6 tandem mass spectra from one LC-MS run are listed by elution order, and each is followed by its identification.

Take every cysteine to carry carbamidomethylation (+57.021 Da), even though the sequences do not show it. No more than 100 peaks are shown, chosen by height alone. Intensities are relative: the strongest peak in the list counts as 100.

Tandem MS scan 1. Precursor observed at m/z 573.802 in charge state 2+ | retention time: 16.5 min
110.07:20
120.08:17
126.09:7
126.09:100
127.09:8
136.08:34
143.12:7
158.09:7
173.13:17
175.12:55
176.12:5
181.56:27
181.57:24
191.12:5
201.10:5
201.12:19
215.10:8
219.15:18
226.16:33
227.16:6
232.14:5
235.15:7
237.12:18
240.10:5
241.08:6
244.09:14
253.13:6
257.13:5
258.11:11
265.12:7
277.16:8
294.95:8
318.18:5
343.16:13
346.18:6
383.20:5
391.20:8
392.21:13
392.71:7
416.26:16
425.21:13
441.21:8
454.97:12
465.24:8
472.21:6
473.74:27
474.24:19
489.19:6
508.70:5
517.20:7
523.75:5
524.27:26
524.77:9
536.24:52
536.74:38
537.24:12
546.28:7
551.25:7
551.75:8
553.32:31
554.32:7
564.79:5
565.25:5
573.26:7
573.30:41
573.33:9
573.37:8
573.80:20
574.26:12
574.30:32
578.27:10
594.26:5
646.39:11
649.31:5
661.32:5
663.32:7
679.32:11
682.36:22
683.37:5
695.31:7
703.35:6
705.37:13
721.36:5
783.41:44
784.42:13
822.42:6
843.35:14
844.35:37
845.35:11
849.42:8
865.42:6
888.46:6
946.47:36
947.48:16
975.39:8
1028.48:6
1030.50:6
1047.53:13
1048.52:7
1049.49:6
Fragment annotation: 110.07 is imm H; 126.09 is imm K(ac)-NH3; 127.09 is imm K(ac)-NH3 isotope; 136.08 is imm Y; 143.12 is imm K(ac); 158.09 is y1-NH3; 173.13 is a2; 175.12 is y1; 176.12 is y1 isotope; 201.12 is b2; 277.16 is y4++; 346.18 is b3-H2O; 383.20 is y6-H2O++; 392.21 is y6++; 392.71 is y6++ isotope; 416.26 is y3; 465.24 is b4; 473.74 is y7++; 474.24 is y7++ isotope; 524.27 is y8++; 524.77 is y8++ isotope; 553.32 is y4; 554.32 is y4 isotope; 564.79 is precursor-H2O++; 573.80 is precursor++; 682.36 is y5; 683.37 is y5 isotope; 783.41 is y6; 784.42 is y6 isotope; 946.47 is y7; 947.48 is y7 isotope; 1030.50 is y8-NH3; 1047.53 is y8; 1048.52 is y8 isotope
Candidates:
1. VTYTEHAK[Acetyl]R, 99%

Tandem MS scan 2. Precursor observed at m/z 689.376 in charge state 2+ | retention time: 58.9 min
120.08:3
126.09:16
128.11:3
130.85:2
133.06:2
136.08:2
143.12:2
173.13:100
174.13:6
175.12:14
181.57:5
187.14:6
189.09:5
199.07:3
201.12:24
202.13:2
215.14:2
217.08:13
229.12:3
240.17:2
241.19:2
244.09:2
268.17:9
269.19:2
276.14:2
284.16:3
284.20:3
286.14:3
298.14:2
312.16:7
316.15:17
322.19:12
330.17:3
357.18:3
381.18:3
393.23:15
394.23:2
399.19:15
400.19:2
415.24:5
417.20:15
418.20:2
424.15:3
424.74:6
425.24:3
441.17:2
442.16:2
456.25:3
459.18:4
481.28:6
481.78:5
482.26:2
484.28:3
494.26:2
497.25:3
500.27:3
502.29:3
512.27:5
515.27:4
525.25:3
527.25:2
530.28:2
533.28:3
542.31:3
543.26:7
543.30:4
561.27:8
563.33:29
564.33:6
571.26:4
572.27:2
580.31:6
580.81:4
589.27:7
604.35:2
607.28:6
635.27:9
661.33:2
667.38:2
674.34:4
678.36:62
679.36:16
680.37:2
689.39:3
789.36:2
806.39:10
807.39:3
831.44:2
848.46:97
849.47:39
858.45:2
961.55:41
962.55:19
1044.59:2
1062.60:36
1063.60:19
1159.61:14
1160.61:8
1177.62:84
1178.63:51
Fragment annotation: 120.08 is imm F; 126.09 is imm K(ac)-NH3; 143.12 is imm K(ac); 173.13 is a2; 174.13 is a2 isotope; 175.12 is y1; 187.14 is TL-CO internal; 189.09 is DT-CO internal; 199.07 is DT-H2O internal; 201.12 is b2; 202.13 is b2 isotope; 215.14 is TL internal; 217.08 is DT internal; 229.12 is ID internal; 284.20 is LK[Acetyl] internal; 286.14 is K[Acetyl]D internal; 298.14 is b3-H2O; 312.16 is IDT-H2O internal; 316.15 is b3; 322.19 is y2; 330.17 is IDT internal; 357.18 is DK[Acetyl]A internal; 393.23 is y3; 394.23 is y3 isotope; 399.19 is b4-H2O; 400.19 is b4-H2O isotope; 417.20 is b4; 418.20 is b4 isotope; 424.74 is y6++; 425.24 is y6++ isotope; 456.25 is K[Acetyl]DK[Acetyl] internal; 481.28 is y7++; 481.78 is y7++ isotope; 500.27 is DTLK[Acetyl] internal; 502.29 is a5; 512.27 is b5-H2O; 530.28 is b5; 563.33 is y4; 564.33 is y4 isotope; 580.31 is y9-H2O++; 580.81 is y9-H2O++ isotope; 661.33 is y5-NH3; 678.36 is y5; 679.36 is y5 isotope; 680.37 is y5 2nd isotope; 831.44 is y6-NH3; 848.46 is y6; 849.47 is y6 isotope; 961.55 is y7; 962.55 is y7 isotope; 1044.59 is y8-H2O; 1062.60 is y8; 1063.60 is y8 isotope; 1159.61 is y9-H2O; 1160.61 is y9-H2O isotope; 1177.62 is y9; 1178.63 is y9 isotope
Candidates:
1. SIDTLK[Acetyl]DK[Acetyl]AFR, 90%

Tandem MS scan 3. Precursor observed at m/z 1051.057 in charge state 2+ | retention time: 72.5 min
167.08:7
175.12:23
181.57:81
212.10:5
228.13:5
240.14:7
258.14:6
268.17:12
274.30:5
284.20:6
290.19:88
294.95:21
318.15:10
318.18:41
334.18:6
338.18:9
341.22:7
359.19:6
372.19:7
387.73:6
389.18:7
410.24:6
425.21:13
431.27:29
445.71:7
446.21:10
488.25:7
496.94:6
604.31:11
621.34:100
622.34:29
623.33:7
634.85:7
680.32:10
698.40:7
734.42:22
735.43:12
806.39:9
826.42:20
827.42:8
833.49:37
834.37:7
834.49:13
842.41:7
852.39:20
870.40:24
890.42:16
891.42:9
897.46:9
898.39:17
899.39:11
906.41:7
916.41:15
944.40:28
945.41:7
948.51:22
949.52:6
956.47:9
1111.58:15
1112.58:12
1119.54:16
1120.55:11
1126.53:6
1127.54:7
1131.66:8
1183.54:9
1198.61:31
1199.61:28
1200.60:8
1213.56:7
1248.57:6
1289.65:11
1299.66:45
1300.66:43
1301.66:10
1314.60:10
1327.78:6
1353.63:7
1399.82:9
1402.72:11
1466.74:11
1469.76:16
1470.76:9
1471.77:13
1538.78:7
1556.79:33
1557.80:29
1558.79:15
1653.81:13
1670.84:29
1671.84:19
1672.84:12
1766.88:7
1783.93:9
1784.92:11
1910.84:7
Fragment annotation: 175.12 is y1; 228.13 is LN internal; 240.14 is SK[Acetyl]-H2O internal; 258.14 is SK[Acetyl] internal; 290.19 is a2; 318.18 is b2; 338.18 is y2; 359.19 is SK[Acetyl]T internal; 372.19 is NSK[Acetyl] internal; 425.21 is y3; 431.27 is b3; 604.31 is y5-NH3; 621.34 is y5; 622.34 is y5 isotope; 734.42 is y6; 735.43 is y6 isotope; 833.49 is y7; 834.49 is y7 isotope; 948.51 is y8; 949.52 is y8 isotope; 1111.58 is y9; 1112.58 is y9 isotope; 1198.61 is y10; 1199.61 is y10 isotope; 1299.66 is y11; 1300.66 is y11 isotope; 1301.66 is y11 2nd isotope; 1469.76 is y12; 1470.76 is y12 isotope; 1471.77 is y12 2nd isotope; 1538.78 is y13-H2O; 1556.79 is y13; 1557.80 is y13 isotope; 1653.81 is y14-NH3; 1670.84 is y14; 1671.84 is y14 isotope; 1672.84 is y14 2nd isotope; 1783.93 is y15; 1784.92 is y15 isotope
Candidates:
1. K[Acetyl]FLNSK[Acetyl]TSYDVLPVSYR, 90%

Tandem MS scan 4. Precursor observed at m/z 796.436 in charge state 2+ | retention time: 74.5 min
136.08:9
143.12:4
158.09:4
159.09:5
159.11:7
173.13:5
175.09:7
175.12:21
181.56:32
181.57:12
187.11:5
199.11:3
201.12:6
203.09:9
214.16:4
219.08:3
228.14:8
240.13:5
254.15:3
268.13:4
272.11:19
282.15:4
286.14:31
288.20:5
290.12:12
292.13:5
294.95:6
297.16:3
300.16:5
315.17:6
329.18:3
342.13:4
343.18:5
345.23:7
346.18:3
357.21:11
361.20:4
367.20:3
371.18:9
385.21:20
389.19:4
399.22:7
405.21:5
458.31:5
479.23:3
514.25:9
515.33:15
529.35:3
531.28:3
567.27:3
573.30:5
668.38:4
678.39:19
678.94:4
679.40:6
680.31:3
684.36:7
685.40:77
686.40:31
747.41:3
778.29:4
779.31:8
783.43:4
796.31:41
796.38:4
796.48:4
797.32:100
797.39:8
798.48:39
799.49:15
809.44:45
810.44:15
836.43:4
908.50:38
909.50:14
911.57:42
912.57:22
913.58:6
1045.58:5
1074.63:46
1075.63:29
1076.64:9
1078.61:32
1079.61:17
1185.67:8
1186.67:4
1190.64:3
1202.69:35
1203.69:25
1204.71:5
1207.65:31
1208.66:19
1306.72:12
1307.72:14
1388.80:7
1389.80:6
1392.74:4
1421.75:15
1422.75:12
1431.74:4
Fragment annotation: 136.08 is imm Y; 143.12 is a1; 158.09 is y1-NH3; 175.12 is y1; 228.14 is GLG internal; 268.13 is b2-H2O; 286.14 is b2; 288.20 is y2; 345.23 is y3; 357.21 is a3; 367.20 is b3-H2O; 385.21 is b3; 399.22 is VEK[Acetyl] internal; 458.31 is y4; 514.25 is b4; 515.33 is y5; 678.39 is y6; 679.40 is y6 isotope; 684.36 is b5; 783.43 is b6; 809.44 is y7; 810.44 is y7 isotope; 908.50 is y8; 909.50 is y8 isotope; 1078.61 is y9; 1079.61 is y9 isotope; 1207.65 is y10; 1208.66 is y10 isotope; 1306.72 is y11; 1307.72 is y11 isotope; 1421.75 is y12; 1422.75 is y12 isotope
Candidates:
1. K[Acetyl]DVEK[Acetyl]VMYGLGIR, 90%

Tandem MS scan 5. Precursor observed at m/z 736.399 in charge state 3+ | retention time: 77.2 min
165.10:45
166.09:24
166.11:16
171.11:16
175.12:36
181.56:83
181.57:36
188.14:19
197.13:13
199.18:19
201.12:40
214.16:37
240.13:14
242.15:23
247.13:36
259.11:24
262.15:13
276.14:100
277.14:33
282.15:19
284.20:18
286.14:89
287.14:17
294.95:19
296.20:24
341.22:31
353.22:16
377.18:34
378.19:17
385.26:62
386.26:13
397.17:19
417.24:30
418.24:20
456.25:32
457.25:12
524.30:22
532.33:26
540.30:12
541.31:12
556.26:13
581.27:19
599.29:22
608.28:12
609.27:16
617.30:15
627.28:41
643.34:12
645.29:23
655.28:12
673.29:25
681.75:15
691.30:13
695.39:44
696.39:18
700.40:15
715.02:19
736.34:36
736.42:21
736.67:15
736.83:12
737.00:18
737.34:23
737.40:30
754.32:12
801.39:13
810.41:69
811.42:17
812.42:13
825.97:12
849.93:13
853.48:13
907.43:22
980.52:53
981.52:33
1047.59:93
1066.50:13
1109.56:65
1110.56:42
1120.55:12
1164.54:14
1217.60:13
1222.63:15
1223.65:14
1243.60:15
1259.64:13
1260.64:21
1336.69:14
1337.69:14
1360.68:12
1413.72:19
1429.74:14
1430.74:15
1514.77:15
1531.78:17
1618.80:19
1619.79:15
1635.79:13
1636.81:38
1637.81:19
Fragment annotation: 175.12 is y1; 214.16 is a2; 242.15 is b2; 385.26 is y3; 386.26 is y3 isotope; 532.33 is y4; 540.30 is b5-NH3; 695.39 is y5; 696.39 is y5 isotope; 810.41 is y6; 811.42 is y6 isotope; 812.42 is y6 2nd isotope; 853.48 is b8-H2O; 980.52 is y7; 981.52 is y7 isotope; 1109.56 is y8; 1110.56 is y8 isotope; 1336.69 is y10; 1337.69 is y10 isotope
Candidates:
1. QLTITSGK[Acetyl]NIEK[Acetyl]DYFPLR, 90%

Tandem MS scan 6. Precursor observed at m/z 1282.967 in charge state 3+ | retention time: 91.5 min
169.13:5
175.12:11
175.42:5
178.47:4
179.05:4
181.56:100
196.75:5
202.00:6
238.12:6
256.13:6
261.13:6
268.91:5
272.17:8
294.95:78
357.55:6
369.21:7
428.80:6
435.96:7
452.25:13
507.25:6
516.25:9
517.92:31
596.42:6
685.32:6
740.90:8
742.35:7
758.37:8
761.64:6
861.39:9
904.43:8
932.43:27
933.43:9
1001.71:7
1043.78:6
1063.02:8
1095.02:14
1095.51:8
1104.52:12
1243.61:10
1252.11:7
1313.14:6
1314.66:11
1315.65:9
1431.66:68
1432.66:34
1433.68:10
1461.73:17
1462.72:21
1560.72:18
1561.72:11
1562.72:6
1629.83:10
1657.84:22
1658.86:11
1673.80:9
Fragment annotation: 175.12 is y1; 238.12 is PGT-H2O internal; 256.13 is PGT internal; 369.21 is PGTL internal; 452.25 is PVPGT internal; 516.25 is PGTLM[Oxidation] internal; 861.39 is b7; 904.43 is a8; 932.43 is b8; 933.43 is b8 isotope; 1063.02 is y19-CH4SO++; 1095.02 is y19++; 1095.51 is y19++ isotope; 1104.52 is y9; 1243.61 is b11; 1314.66 is b12; 1315.65 is b12 isotope; 1431.66 is y12; 1432.66 is y12 isotope; 1433.68 is y12 2nd isotope; 1461.73 is b13; 1462.72 is b13 isotope; 1560.72 is y13; 1561.72 is y13 isotope; 1562.72 is y13 2nd isotope; 1657.84 is b15; 1658.86 is b15 isotope; 1673.80 is y14
Candidates:
1. LQDYGFHAPTLAFPVPGTLM[Oxidation]IEPTESENLEELDR as its M+1 isotope, 85%
2. LQDYGFHAPTLAFPVP[Oxidation]GTLMIEPTESENLEELDR as its M+1 isotope, 5%
Localization is not certain.

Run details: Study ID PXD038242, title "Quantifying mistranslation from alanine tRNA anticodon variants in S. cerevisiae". In terms of species, the sample is from Saccharomyces cerevisiae. The enzyme used for digestion was trypsin. The measurements used Orbitrap Eclipse as the mass spectrometer and HCD for fragmentation.